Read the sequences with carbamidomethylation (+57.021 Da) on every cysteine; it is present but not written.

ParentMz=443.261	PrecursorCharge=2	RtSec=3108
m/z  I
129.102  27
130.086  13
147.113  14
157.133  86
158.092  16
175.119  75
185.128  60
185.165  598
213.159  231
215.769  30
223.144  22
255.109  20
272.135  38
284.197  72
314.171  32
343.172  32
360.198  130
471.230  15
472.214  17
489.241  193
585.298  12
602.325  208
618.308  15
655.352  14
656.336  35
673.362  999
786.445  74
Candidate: VIAIEANR
Match confidence: secure
Mods: none
Molecular formula: C38H68N12O12
Backbone bonds with an ion: 6 of 7
Protein match: Transketolase (tkt, B9L6S7)
Measured neutral mass: 884.507 Da
Order not shown by the fragments: A6-N7
Peak assignments:
internal-IA-CO	157.133
y1-NH3	158.092
y1	175.119
internal-IA	185.128
a2	185.165
b2	213.159
y2-NH3	272.135
b3	284.197
internal-AIE	314.171
y3-NH3	343.172
y3	360.198
y4-H2O	471.230
y4-NH3	472.214
y4	489.241
y5-NH3	585.298
y5	602.325
y6-H2O	655.352
y6-NH3	656.336
y6	673.362
y7	786.445

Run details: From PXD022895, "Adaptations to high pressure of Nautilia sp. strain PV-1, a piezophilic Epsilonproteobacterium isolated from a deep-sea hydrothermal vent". Sample from Nautilia sp. PV-1. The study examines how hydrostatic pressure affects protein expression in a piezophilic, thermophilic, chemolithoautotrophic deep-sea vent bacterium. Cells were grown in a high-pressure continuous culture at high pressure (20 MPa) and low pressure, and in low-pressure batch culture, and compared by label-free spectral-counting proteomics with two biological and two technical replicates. Experimental condition: strain: PV-1; material: cells; genome: NZ_CP026530. Proteins were cut into peptides with trypsin. Recorded on Q Exactive HF.